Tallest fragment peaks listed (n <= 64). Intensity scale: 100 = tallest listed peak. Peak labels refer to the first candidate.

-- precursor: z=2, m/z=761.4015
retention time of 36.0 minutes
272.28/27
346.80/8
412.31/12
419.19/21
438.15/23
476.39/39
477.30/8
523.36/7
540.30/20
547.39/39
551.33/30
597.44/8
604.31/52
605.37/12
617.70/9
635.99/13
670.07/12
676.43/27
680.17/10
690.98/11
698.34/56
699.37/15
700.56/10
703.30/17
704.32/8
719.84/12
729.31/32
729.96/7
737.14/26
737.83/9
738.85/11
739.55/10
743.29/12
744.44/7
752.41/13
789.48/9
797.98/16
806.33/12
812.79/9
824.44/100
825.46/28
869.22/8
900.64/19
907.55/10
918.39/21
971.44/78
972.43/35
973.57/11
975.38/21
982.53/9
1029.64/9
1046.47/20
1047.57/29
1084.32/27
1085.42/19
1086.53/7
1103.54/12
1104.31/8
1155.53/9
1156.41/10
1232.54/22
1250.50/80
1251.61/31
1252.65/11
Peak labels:
272.28 → y(2)+ +PR
419.19 → y(3)+ +M(ox)
476.39 → y(4)+ +G
547.39 → y(5)+ +A
604.31 → y(6)+ +G
824.44 → y(8)+ +GY
971.44 → y(9)+ +F
1084.32 → y(10)+ +L
1155.53 → y(11)+ +A
676.43 → y(13)++ +PV
438.15 → b(5)+
551.33 → b(6)+ +L
698.34 → b(7)+ +F
918.39 → b(9)+ +GY
975.38 → b(10)+ +G
1046.47 → b(11)+ +A
1103.54 → b(12)+ +G
1250.50 → b(13)+ +M(ox)
1232.54 → b(13)-H2O+
523.36 → a(6)+
752.41 → precursor-H2O++
477.30 → y(4)+ M+1
605.37 → y(6)+ M+1
699.37 → b(7)+ M+1
825.46 → y(8)+ M+1
972.43 → y(9)+ M+1
1085.42 → y(10)+ M+1
1251.61 → b(13)+ M+1
Likeliest peptide: LGPVALFGYGAGM(ox)PR
Confidence: 99%
PTMs: oxidation on M13
Monoisotopic mass: 1520.7810 Da
Explained intensity: 66%
Cleavages seen: 10 of 14
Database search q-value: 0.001
Protein match: Arginase, putative (Tb08.26N11.490, Q581Y0)
Position in protein: 23-37
Protein's organism: Trypanosoma brucei
Neutral mass: 1520.788 Da
Order taken from the database: L1-G2, P3-V4, G8-Y9, P14-R15

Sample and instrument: In terms of species, the sample is from Trypanosoma brucei. Enzyme: trypsin. Measured on LTQ Orbitrap (CID). Low-resolution MS/MS; allow 0.5 m/z on fragment masses.